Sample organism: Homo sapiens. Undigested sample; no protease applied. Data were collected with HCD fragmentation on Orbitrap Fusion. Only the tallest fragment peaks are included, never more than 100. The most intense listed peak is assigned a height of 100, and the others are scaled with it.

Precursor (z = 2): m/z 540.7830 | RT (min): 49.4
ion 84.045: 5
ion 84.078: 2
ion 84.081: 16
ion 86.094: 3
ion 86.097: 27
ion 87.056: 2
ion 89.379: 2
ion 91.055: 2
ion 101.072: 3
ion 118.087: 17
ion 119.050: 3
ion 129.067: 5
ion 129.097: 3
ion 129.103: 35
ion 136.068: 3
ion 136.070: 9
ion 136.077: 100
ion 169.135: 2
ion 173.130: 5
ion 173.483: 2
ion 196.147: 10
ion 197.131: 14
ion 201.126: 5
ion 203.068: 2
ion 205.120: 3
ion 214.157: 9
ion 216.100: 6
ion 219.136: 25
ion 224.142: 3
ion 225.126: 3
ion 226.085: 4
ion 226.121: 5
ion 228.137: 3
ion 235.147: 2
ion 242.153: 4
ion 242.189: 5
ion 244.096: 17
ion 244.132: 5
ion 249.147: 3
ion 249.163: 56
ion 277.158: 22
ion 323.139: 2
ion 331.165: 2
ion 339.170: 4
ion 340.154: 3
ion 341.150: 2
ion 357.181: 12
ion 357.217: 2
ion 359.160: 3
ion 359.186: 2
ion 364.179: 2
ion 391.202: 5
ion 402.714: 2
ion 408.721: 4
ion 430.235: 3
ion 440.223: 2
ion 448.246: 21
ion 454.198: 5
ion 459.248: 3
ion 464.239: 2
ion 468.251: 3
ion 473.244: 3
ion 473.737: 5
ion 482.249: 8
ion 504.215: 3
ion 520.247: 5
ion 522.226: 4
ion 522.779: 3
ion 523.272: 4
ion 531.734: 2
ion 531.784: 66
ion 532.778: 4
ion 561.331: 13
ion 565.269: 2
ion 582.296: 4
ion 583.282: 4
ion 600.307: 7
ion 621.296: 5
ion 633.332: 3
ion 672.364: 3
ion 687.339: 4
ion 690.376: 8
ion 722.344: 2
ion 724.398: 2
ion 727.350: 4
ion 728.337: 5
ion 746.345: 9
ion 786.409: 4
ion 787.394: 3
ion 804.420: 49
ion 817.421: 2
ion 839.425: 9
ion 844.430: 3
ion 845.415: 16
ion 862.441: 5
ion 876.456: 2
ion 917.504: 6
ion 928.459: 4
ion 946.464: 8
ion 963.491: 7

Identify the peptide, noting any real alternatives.
YLNEIKDSV
Assignment confidence: 99%

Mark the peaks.
- E-H2O immonium, 84.045
- K-NH3 immonium, 84.081
- L/I immonium, 86.097
- N immonium, 87.056
- y1, 118.087
- Y immonium, 136.077
- int. DS, 203.068
- y2, 205.120
- int. NE-CO, 216.100
- int. NE-H2O, 226.085
- int. LN, 228.137
- int. IK, 242.189
- int. NE, 244.096
- int. KD, 244.132
- a2, 249.163
- b2, 277.158
- int. KDS, 331.165
- int. LNE-H2O, 339.170
- int. LNE, 357.181
- int. IKD, 357.217
- b3, 391.202
- y7++, 402.714
- y4-H2O, 430.235
- y4, 448.246
- b8-H2O++, 473.244
- b8-NH3++, 473.737
- b8++, 482.249
- b4, 520.247
- precursor-H2O++, 531.784
- y5, 561.331
- b5, 633.332
- y6-H2O, 672.364
- y6, 690.376
- y7-H2O, 786.409
- y7-NH3, 787.394
- y7, 804.420
- b7, 876.456
- y8, 917.504
- b8-NH3, 946.464
- b8, 963.491

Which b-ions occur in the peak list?
b2, b3, b4, b5, b7 and b8.

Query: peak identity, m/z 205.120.
The peak at m/z 205.120 belongs to y2, i.e. the last 2 residues (SV), charge 1+.